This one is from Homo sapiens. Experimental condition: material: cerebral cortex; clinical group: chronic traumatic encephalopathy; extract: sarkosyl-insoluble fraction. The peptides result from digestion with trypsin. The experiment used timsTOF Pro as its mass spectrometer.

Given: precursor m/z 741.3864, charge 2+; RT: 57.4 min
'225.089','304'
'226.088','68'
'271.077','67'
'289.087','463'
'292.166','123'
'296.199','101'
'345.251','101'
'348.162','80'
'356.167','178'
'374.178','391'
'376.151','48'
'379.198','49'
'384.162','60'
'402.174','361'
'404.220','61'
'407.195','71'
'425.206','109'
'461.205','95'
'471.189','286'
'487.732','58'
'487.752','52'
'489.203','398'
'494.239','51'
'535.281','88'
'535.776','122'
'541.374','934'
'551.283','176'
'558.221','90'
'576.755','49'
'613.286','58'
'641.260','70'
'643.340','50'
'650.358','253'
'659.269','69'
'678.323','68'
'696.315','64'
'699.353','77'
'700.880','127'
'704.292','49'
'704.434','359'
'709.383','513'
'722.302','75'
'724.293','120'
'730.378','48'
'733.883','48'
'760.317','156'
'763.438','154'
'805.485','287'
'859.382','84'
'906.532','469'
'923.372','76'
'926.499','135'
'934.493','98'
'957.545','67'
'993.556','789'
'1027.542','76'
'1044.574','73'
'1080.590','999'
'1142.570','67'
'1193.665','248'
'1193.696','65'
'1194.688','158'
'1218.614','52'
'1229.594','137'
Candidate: (fo)-EMLSSTTYPVVVK, highly likely, 85%
Chemical formula: C66H108N14O22S
Monoisotopic mass: 1480.7483 Da
Mass error: +6.7 ppm
Matched intensity: 60%
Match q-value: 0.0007
Source protein: Synapsin-1 (SYN1, P17600)
Taxon: Homo sapiens
Observed mass: 1480.758 Da
Fragment matches:
| m/z | ion |
|---|---|
| 1080.590 | y10 |
| 541.374 | y5 |
| 993.556 | y9 |
| 906.532 | y8 |
| 289.087 | b2 |
| 489.203 | b4 |
| 374.178 | a3 |
| 402.174 | b3 |
| 704.434 | y6 |
| 805.485 | y7 |
| 471.189 | b4-H2O |
| 1193.665 | y11 |
| 760.317 | b7-H2O |
| 296.199 | int. PVV |
| 345.251 | y3 |
| 461.205 | a4 |
| 558.221 | b5-H2O |
| 923.372 | b8-H2O |
| 659.269 | b6-H2O |
| 271.077 | b2-H2O |
| 384.162 | b3-H2O |